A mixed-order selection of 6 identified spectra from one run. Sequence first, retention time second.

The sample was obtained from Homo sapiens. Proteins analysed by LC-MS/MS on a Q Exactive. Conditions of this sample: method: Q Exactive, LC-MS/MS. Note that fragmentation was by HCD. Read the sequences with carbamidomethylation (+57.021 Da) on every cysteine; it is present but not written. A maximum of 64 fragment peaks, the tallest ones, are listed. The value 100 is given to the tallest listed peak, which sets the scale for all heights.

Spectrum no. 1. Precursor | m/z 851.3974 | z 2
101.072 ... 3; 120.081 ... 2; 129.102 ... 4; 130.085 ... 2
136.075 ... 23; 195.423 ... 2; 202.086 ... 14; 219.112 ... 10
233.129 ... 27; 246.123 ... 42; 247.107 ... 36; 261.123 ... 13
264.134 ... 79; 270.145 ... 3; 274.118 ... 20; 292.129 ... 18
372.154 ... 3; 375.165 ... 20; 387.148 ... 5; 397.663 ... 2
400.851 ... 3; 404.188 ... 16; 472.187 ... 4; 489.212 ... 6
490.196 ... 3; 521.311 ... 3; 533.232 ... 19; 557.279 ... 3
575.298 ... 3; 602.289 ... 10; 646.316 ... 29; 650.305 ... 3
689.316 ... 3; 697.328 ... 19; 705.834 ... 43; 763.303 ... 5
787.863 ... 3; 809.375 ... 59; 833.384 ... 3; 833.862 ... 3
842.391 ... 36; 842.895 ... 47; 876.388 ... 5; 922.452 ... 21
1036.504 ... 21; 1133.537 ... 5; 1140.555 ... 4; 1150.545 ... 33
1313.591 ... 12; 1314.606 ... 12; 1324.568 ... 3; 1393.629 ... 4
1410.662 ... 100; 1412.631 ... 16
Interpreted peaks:
a1	101.072
immonium Y	136.075
int YP-CO	233.129
int YP	261.123
a2	264.134
b2-H2O	274.118
b2	292.129
b3-NH3	372.154
int PYN	375.165
y4	404.188
y5	533.232
int PYNNL	602.289
y6	646.316
y12-NH3++	697.328
y12++	705.834
b6-NH3	763.303
y7	809.375
parent-H2O++	842.391
parent-H2O++ iso1	842.895
b7-NH3	876.388
y8	922.452
y9	1036.504
y10	1150.545
y12-NH3	1393.629
y12	1410.662
Top candidate: QYPYNNLYLERGGD - very high
RT: 89.4 min

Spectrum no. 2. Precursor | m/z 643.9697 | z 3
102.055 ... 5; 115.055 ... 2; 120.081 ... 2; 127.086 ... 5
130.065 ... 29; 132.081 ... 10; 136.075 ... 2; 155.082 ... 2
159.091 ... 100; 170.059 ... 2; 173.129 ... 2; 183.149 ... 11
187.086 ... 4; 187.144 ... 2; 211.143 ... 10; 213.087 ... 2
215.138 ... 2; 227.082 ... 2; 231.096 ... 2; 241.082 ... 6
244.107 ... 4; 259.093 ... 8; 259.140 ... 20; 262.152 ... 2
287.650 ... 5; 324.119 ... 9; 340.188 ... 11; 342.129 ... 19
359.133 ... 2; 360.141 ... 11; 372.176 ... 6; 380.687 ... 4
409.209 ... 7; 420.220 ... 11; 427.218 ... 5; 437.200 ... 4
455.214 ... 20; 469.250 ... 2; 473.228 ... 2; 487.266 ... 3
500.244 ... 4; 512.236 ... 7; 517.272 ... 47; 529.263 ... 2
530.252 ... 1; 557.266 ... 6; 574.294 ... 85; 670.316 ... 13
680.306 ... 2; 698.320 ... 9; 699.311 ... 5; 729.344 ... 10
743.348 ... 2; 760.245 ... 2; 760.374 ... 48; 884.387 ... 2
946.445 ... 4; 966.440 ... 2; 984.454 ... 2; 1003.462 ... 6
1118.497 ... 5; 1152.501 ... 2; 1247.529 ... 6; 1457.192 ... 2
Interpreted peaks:
a1	102.055
int GP-CO	127.086
int GP	155.082
immonium W	159.091
int LP-CO	183.149
int TL-CO	187.144
int LP	211.143
int TL	215.138
a2	231.096
b2-H2O	241.082
int GW	244.107
b2	259.093
y5++	259.140
y2	262.152
y6++	287.650
int PLE	340.188
b3-H2O	342.129
int DGW	359.133
b3	360.141
y7-NH3++	372.176
y7++	380.687
y4	420.220
b4-H2O	455.214
b4	473.228
y5-NH3	500.244
int PLEDG	512.236
y5	517.272
y6-NH3	557.266
y6	574.294
y13++	729.344
y7-NH3	743.348
y7	760.374
y8	946.445
b9-H2O	966.440
b9	984.454
y9	1003.462
y10	1118.497
b10-H2O	1152.501
y11	1247.529
Top candidate: EETLPLEDGWWGPGTRS - very high
RT: 173.5 min

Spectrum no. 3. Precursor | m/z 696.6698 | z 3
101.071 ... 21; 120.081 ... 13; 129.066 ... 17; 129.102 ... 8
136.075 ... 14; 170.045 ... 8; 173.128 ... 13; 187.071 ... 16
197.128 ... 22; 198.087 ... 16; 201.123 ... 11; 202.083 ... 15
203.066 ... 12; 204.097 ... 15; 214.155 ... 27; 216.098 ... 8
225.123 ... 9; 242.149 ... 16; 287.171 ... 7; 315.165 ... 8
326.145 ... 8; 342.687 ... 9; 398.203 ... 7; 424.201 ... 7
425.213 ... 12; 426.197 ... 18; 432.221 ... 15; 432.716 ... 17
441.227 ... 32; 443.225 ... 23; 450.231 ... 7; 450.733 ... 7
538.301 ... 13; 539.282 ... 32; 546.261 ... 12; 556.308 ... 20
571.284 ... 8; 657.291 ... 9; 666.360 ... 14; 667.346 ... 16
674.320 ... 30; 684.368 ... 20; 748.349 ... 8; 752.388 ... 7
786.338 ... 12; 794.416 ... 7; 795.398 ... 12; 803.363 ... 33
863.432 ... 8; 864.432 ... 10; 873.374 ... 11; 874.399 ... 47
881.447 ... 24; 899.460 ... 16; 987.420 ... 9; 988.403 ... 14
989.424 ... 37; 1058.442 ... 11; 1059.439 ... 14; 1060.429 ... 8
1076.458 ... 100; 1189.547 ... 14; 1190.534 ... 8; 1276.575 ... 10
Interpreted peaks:
a1	101.071
int IS-CO	173.128
y2-NH3	187.071
int QS-H2O	198.087
int IS	201.123
int SN	202.083
int SD	203.066
y2	204.097
a2	214.155
int QS	216.098
b2-NH3	225.123
b2	242.149
int ISN	315.165
b4-H2O	425.213
b4-NH3	426.197
b4	443.225
b5-H2O	538.301
b5-NH3	539.282
y5	546.261
b5	556.308
y6-NH3	657.291
b6-H2O	666.360
b6-NH3	667.346
y6	674.320
b6	684.368
y7-NH3	786.338
b7-H2O	794.416
b7-NH3	795.398
y7	803.363
y8	874.399
b8-H2O	881.447
b8	899.460
y9	989.424
y10-H2O	1058.442
y10-NH3	1059.439
y10	1076.458
y11	1189.547
y12	1276.575
Top candidate: QISNLQQSISDAEQRGENA - very high
RT: 97.5 min

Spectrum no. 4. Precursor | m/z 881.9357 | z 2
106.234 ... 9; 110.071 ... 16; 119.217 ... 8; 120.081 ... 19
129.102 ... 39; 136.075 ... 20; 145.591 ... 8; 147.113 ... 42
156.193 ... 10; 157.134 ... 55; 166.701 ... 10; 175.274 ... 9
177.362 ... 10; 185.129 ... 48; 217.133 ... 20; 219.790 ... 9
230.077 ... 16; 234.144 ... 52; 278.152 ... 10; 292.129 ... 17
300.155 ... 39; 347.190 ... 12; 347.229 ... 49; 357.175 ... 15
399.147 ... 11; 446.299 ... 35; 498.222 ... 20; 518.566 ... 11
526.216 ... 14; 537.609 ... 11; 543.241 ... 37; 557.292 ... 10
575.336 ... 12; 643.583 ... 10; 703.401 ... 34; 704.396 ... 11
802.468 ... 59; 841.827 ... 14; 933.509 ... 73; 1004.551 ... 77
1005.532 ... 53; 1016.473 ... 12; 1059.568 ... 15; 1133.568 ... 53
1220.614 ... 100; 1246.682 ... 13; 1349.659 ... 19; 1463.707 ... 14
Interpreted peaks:
y1-H2O	129.102
y1	147.113
a2	157.134
b2	185.129
int DN	230.077
y2	234.144
b3	300.155
y3	347.229
int VQE	357.175
y4	446.299
b5-NH3	526.216
b5	543.241
y5	575.336
y6	703.401
y7	802.468
y8	933.509
y9	1004.551
y11	1220.614
y12	1349.659
y13	1463.707
Top candidate: ALDNESEAMVQEVLSK - high
RT: 161.7 min

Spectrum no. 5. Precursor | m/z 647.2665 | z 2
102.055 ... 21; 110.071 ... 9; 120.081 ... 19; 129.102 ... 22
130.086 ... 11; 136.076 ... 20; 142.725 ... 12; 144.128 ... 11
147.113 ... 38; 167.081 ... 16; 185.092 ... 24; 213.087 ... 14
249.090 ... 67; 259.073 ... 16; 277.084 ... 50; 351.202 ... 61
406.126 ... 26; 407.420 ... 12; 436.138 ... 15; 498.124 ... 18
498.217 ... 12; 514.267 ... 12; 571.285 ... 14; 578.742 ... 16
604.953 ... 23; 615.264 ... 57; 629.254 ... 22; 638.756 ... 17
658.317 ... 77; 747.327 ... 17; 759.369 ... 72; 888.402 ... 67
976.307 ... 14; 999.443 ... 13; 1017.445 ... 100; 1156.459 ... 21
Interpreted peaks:
immonium E	102.055
immonium F	120.081
y1-H2O	129.102
y1-NH3	130.086
immonium Y	136.076
y1	147.113
b2-CH4SO	213.087
a2	249.090
b2-H2O	259.073
b2	277.084
y3	351.202
b3	406.126
y4	514.267
y5	571.285
parent-CH4SO++	615.264
parent-NH3++	638.756
y6	658.317
y7	759.369
y8	888.402
y9-H2O	999.443
y9	1017.445
Top candidate: M(ox)EEETSGYGFK - very high
RT: 25.8 min

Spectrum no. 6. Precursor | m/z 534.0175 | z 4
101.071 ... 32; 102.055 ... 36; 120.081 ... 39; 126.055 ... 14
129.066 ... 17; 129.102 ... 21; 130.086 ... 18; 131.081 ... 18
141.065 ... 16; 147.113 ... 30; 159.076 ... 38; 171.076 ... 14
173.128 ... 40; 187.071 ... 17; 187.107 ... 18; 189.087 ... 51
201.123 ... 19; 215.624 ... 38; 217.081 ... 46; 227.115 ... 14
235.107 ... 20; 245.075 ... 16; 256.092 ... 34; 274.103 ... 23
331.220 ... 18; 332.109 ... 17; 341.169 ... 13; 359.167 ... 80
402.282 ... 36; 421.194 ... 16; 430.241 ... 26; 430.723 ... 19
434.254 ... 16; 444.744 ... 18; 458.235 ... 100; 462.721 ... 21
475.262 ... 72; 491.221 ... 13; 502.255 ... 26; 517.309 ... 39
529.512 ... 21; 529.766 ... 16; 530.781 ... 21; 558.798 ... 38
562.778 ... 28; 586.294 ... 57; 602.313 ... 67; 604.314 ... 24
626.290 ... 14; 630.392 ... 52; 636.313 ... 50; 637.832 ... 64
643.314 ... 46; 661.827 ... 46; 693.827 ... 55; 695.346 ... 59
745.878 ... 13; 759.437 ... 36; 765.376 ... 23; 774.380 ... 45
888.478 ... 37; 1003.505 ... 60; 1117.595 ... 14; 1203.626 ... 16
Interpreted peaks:
immonium Q	101.071
immonium E	102.055
y1-H2O	129.102
y1-NH3	130.086
int GT-CO	131.081
int GT-H2O	141.065
y1	147.113
int GT	159.076
int SL-CO	173.128
int DA	187.071
int TD-CO	189.087
int SL	201.123
int TD	217.081
b2-NH3	227.115
int DE	245.075
int GTD-H2O	256.092
int GTD	274.103
b3	359.167
y3	402.282
b8-H2O++	421.194
a4	430.241
y7++	444.744
b4	458.235
y8++	502.255
y4	517.309
parent-H2O++++	529.512
parent-H2O++++ iso1	529.766
y9++	558.798
b5	586.294
y10++	602.313
b6-NH3	626.290
y5	630.392
y11++	637.832
b6	643.314
y12++	695.346
y6	759.437
y14-H2O++	765.376
y14++	774.380
y7	888.478
y8	1003.505
y10	1203.626
Top candidate: SRDVQGTDASLDEELDRVK - very high
RT: 70.7 min